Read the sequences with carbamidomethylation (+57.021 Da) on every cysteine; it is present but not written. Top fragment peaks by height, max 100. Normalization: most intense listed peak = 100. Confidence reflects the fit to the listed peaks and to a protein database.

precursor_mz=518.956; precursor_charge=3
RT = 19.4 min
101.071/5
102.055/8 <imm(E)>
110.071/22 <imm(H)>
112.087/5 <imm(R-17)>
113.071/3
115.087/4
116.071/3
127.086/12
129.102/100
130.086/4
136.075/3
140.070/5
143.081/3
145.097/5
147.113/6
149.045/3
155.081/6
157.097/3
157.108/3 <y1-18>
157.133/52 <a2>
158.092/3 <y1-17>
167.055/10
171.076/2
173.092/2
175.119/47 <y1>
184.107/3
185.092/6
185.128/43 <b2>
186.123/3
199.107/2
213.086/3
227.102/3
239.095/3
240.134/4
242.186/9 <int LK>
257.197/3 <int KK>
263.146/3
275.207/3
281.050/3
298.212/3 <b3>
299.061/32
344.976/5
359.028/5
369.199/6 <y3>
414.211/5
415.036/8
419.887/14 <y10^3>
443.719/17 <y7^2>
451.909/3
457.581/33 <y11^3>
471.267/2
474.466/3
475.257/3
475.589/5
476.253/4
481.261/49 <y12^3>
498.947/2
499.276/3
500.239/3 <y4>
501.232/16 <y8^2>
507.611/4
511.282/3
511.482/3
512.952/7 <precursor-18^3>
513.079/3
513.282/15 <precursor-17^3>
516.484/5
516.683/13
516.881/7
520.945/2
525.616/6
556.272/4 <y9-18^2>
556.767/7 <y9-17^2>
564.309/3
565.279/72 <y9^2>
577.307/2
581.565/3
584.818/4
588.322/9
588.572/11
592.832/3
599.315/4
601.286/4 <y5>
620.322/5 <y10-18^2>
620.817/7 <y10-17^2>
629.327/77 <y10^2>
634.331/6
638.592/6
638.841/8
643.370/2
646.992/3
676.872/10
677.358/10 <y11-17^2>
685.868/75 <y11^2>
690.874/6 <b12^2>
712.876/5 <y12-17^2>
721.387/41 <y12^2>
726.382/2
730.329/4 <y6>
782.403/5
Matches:
- LALKKDRETMGHR - almost certain
Modified residues: none; Bond coverage: 11 of 12; Precursor neutral mass: 1553.846 Da; Residues whose order the peaks leave open: G11-H12

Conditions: Taxon: Homo sapiens. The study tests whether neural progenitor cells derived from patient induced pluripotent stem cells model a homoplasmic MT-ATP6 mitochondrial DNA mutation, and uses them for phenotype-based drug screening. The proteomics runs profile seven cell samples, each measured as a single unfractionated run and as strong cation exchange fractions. Digest: trypsin. Which fragmentation method? HCD.